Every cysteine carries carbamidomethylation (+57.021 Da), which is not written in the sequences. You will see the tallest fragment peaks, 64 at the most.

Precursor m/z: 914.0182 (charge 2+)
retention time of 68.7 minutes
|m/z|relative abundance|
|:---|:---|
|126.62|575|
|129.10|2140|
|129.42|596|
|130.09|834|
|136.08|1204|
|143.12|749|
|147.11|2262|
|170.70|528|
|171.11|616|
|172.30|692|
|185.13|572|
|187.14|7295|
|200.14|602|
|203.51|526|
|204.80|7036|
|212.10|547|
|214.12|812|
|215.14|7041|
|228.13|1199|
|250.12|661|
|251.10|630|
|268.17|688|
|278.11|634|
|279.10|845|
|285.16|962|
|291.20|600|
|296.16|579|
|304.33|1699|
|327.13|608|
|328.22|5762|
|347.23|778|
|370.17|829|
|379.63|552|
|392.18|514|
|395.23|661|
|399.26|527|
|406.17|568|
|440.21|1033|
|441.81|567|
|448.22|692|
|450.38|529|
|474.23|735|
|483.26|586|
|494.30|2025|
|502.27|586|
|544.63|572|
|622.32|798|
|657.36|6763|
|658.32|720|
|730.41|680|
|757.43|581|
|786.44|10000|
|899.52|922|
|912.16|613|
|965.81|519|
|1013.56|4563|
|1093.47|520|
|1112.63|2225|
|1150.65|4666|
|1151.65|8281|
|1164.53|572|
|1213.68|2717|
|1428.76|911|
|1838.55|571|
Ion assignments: y1+ +K at 147.11 | y3+ +TV at 347.23 | y7+ at 786.44 | y8+ +I at 899.52 | y9+ +N at 1013.56 | y10+ +V at 1112.63 | y11+ +T at 1213.68 | y13+ +SQ at 1428.76 | b2+ +TI at 215.14 | b3+ +L at 328.22 | b4+ +A at 399.26 | y1-H2O+ at 129.10 | y1-NH3+ at 130.09 | a2+ at 187.14 | int. LA at 185.13 | int. NI-CO at 200.14 | int. VN at 214.12 | int. NI at 228.13 | int. PENV at 440.21
Candidate sequences:
1. TILASQTVNIPENVTVK: secure
Elemental formula: C80H139N21O27; Measured neutral mass: 1826.022 Da; Order not shown by the fragments: T1-I2, S5-Q6, P11-V14, T15-V16

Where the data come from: Proteolytic enzyme: trypsin. The mass spectrometer was Q Exactive.